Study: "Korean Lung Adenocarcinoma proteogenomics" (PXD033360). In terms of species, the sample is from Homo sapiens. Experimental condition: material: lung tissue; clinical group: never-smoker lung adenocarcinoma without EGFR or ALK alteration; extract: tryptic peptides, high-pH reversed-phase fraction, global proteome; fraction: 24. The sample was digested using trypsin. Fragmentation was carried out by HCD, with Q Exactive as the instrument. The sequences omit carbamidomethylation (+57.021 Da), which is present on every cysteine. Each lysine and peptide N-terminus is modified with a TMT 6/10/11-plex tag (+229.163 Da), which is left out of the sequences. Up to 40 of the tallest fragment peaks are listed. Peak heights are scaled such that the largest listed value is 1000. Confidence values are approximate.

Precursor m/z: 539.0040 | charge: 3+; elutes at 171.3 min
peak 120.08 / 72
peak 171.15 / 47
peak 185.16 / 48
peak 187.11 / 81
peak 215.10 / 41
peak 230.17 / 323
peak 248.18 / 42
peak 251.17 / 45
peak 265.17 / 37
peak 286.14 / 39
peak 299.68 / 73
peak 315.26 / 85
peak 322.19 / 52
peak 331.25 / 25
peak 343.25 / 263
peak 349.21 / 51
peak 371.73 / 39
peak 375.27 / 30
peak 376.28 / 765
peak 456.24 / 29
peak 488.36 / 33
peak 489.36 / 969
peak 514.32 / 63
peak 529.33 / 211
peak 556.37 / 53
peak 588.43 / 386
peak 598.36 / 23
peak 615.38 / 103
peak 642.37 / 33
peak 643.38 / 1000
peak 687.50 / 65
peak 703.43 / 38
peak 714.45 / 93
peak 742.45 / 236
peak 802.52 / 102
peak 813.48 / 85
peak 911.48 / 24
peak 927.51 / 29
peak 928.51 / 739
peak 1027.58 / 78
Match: LWNVADVVIK
Conf.: secure, 99%
Elemental formula: C71[13C]8H129N15[15N]2O18
Monoisotopic mass: 1613.9911 Da
Explained intensity: 87%
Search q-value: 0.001
Order not shown by the fragments: none
Marked peaks:
ion	m/z
y1	376.28
y2	489.36
y3	588.43
y4	687.50
y5	802.52
b1	343.25
b2	529.33
b3	643.38
b4	742.45
b5	813.48
b6	928.51
b7	1027.58
b6-NH3	911.48
a1	315.26
a3	615.38
a4	714.45
DV-CO internal	187.11
DV internal	215.10
VAD internal	286.14
whole tag	230.17